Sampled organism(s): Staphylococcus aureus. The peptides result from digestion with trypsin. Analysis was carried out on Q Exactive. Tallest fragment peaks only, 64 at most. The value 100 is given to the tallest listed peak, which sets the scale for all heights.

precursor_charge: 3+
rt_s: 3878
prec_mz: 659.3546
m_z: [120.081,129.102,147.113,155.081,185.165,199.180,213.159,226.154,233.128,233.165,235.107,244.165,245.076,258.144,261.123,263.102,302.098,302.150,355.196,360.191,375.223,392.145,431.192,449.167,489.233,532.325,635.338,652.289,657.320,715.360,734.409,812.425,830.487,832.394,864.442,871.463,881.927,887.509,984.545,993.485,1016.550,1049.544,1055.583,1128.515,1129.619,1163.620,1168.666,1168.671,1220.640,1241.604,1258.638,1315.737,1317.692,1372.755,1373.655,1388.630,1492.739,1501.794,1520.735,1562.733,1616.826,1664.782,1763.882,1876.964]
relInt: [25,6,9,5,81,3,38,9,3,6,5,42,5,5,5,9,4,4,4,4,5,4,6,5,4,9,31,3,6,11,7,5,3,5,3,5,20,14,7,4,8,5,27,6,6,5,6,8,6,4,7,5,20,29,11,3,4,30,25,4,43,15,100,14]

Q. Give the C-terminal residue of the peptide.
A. It is lysine (K).

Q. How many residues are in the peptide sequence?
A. The peptide has 18 residues.

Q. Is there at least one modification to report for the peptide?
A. No.

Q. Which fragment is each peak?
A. y1 +K at 147.113, y2 +P at 244.165, y7 at 715.360, y8 +R at 871.463, y9 +L at 984.545, y10 +A at 1055.583, y11 +I at 1168.666, y12 +F at 1315.737, y13 +G at 1372.755, y14 +E at 1501.794, y15 +D at 1616.826, y16 +F at 1763.882, y17 +L at 1876.964, b2 +VL at 213.159, y1-H2O at 129.102, y2-H2O at 226.154, y3-H2O at 355.196, a2 at 185.165, internal-FD-CO at 235.107, internal-DE at 245.076, internal-FD at 263.102, internal-DEG at 302.098, internal-FDE at 392.145, internal-FDEG at 449.167, Imm-F at 120.081

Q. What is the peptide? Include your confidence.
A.
#1 VLFDEGFIALRPSGTEPK (almost certain, 99%)

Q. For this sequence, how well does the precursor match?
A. m/z calculated: 659.3544. Resulting error: +0.2 ppm.

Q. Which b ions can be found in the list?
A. b2.